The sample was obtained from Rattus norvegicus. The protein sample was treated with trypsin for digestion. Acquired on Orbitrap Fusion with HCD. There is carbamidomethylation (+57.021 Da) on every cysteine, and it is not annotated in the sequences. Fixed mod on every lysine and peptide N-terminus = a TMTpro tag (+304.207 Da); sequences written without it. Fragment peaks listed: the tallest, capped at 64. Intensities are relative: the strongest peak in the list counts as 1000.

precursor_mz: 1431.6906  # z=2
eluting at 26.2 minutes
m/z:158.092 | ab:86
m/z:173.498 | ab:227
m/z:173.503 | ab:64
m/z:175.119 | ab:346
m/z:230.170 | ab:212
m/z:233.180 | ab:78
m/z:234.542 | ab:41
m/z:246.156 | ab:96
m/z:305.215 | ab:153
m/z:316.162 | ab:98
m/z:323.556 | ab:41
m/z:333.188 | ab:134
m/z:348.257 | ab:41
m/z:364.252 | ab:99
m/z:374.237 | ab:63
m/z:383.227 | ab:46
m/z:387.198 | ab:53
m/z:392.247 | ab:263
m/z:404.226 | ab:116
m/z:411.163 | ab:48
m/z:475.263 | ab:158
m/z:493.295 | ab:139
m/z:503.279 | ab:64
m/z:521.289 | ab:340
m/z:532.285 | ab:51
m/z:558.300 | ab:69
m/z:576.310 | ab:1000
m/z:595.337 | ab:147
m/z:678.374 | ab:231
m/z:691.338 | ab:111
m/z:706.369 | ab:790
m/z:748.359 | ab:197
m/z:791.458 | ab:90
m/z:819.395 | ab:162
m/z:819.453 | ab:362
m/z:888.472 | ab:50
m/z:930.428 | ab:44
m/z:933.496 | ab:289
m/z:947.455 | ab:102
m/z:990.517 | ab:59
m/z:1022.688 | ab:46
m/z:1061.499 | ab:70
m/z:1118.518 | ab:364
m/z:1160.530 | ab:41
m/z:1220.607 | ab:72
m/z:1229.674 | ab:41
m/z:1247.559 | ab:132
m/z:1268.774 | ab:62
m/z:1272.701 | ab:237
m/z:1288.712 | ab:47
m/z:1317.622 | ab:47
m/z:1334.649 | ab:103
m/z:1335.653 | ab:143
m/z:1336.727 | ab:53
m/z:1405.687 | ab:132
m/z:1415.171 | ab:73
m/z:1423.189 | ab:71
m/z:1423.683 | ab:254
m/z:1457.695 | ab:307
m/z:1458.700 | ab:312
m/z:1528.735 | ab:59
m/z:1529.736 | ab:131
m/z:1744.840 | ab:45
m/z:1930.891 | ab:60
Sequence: SEGQLNGETNAPIEGNQAGDTAASAR [0.99]
PTMs: only the fixed ones; Theoretical neutral mass: 2861.3712 Da; Share of listed intensity explained: 77%; Cleavages seen: 22 of 25; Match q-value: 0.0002
Matched peaks:
175.119,y1 +R
246.156,y2 +A
333.188,y3 +S
404.226,y4 +A
475.263,y5 +A
576.310,y6 +T
691.338,y7 +D
748.359,y8 +G
819.395,y9 +A
947.455,y10 +Q
1061.499,y11 +N
1118.518,y12 +G
1247.559,y13 +E
1457.695,y15 +PI
1528.735,y16 +A
392.247,b1 +S
521.289,b2 +E
706.369,b4 +GQ
819.453,b5 +L
933.496,b6 +N
990.517,b7 +G
1220.607,b9 +ET
1334.649,b10 +N
1405.687,b11 +A
158.092,y1-NH3
316.162,y3-NH3
387.198,y4-NH3
558.300,y6-H2O
930.428,y10-NH3
503.279,b2-H2O
1317.622,b10-NH3
364.252,a1
493.295,a2
678.374,a4
791.458,a5
1423.189,prec-NH3^2
305.215,cleaved tag
1335.653,b10 13C
1458.700,y15 13C